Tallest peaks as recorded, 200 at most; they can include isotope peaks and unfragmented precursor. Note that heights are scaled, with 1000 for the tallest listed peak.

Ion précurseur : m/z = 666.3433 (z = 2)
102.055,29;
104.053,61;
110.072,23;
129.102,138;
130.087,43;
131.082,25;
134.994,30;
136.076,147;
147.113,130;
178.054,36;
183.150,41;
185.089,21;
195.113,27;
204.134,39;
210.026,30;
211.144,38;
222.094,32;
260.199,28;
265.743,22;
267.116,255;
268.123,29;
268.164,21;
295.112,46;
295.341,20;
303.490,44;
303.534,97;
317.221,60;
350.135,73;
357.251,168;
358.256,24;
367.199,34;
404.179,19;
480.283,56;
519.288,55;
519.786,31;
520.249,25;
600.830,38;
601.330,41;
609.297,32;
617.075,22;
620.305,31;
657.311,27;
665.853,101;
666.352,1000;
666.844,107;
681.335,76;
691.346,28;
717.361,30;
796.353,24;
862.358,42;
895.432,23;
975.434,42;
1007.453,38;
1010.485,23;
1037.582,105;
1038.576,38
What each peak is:
m/z 147.113: y1 +K
m/z 260.199: y2 +L
m/z 357.251: y3 +P
m/z 1037.582: y10
m/z 519.288: y10^2
m/z 600.830: y11^2 +Y
m/z 295.112: b2 +MY
m/z 862.358: b8
m/z 975.434: b9 +I
m/z 129.102: y1-H2O
m/z 130.087: y1-NH3
m/z 267.116: a2
m/z 183.150: IP-CO internal
m/z 211.144: IP internal
m/z 104.053: immonium M
m/z 110.072: immonium H
m/z 136.076: immonium Y
m/z 268.123: a2 isotope
m/z 358.256: y3 isotope
m/z 519.786: y10^2 isotope
m/z 601.330: y11^2 isotope
m/z 1038.576: y10 isotope
Proposed peptide: MYGGQSTHIPLK [99%]
Modifications: none
Chemical formula: C59H94N16O17S
Calculated mass: 1330.6704 Da
Precursor error: +1.3 ppm
Intensity explained: 40%
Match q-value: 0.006
Precursor neutral mass: 1330.672 Da
Residues whose order the peaks leave open: G3-H8

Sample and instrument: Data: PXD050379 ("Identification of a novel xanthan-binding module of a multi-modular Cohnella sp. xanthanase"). The sample originates from Cohnella sp. Recorded for this sample: strain: 56 VKM B-36720; genome: JAZDQE000000000; material: culture supernatant (secretome); extract: in-gel tryptic digest. Digest: trypsin. Instrument used: Q Exactive HF. Fragmentation used: HCD.